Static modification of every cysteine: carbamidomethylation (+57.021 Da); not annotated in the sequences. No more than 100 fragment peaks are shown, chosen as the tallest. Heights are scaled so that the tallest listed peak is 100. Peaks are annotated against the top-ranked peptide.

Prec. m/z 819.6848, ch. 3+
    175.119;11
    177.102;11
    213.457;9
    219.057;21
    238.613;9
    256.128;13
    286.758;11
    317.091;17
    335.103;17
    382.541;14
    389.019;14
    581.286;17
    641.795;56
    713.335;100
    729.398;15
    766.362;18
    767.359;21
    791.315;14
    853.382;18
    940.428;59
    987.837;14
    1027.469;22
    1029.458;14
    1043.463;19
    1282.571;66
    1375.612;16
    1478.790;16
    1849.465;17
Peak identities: 175.119 y1, 256.128 int PGT, 581.286 y4, 641.795 y12^2, 766.362 y6, 853.382 y7, 940.428 y8, 1027.469 y9, 1282.571 y12
Rank 1: QYDAYGSAGFDPGTSSSGQGYWR
Confidence: 0.90
PTMs: none; Formula: C108H145N29O38; Calculated monoisotopic mass: 2456.0305 Da; Matched intensity: 43%; Bonds covered: 7 of 22; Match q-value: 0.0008; From protein: DnaJ homolog subfamily A member 3, mitochondrial (Dnaja3, Q99M87); Position in protein: 153-175; Protein's organism: Mus musculus; Measured neutral mass: 2456.033 Da; Residues whose order the peaks leave open: Q1-D11, P12-T14, G18-Q19, G20-W22

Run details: The sample was obtained from Mus musculus. Conditions of this sample: strain: LLCsr; tumor type: lung cancer; extract: membrane-enriched fraction. Protease for the digest: trypsin. These are HCD spectra acquired on Q Exactive.